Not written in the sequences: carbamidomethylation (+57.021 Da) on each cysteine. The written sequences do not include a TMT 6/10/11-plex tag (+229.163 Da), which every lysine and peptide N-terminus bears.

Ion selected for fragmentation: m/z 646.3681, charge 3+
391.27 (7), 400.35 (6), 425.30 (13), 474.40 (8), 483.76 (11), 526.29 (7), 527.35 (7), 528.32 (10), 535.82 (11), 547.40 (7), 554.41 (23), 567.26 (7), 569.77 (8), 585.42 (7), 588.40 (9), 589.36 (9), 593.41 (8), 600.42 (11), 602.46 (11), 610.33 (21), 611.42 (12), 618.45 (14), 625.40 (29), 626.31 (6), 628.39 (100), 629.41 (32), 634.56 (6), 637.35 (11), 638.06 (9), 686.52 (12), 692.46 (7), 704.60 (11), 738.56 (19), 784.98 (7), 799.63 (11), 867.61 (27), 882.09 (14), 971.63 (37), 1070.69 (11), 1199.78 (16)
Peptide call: LLETLGDVEIAELHR
Posterior probability: 0.99
Modified residues: only the fixed ones
Elemental formula: C83[13C]4H146N21[15N]O27
Intensity explained: 47%
Cleavages seen: 10 of 14
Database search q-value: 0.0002
Protein match: Platelet-derived growth factor receptor beta (Pdgfrb, P05622)
Residues: 317-331
Organism: Mus musculus
Neutral mass: 1936.082 Da
Order not fixed by the main ion series: L1-E3, G6-D7, L13-H14
Fragment ions:
391.27 7 none
400.35 6 b5++
425.30 13 y3+
474.40 8 none
483.76 11 y8++
526.29 7 none
527.35 7 none
528.32 10 none
535.82 11 b8++
547.40 7 none
554.41 23 y4+
567.26 7 none
569.77 8 y10++
585.42 7 b3+
588.40 9 none
589.36 9 none
593.41 8 none
600.42 11 b9++
602.46 11 none
610.33 21 none
611.42 12 none
618.45 14 none
625.40 29 y5+
626.31 6 y5+ isotope
628.39 100 none
629.41 32 none
634.56 6 none
637.35 11 none
638.06 9 none
686.52 12 b4+
692.46 7 b11++
704.60 11 none
738.56 19 y6+
784.98 7 none
799.63 11 b5+
867.61 27 y7+
882.09 14 b14++
971.63 37 b7+
1070.69 11 b8+
1199.78 16 b9+

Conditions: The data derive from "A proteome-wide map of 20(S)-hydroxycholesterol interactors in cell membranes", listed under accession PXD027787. Sample organism: Mus musculus. The sample: strain: NIH3T3; material: cell lysate; extract: biotinylated 20(S)-hydroxycholesterol probe pulldown; method: TMT10plex labelling, real-time search. The sample was digested using trypsin. Fragmentation type: CID. Fragment tolerance: 0.5 m/z.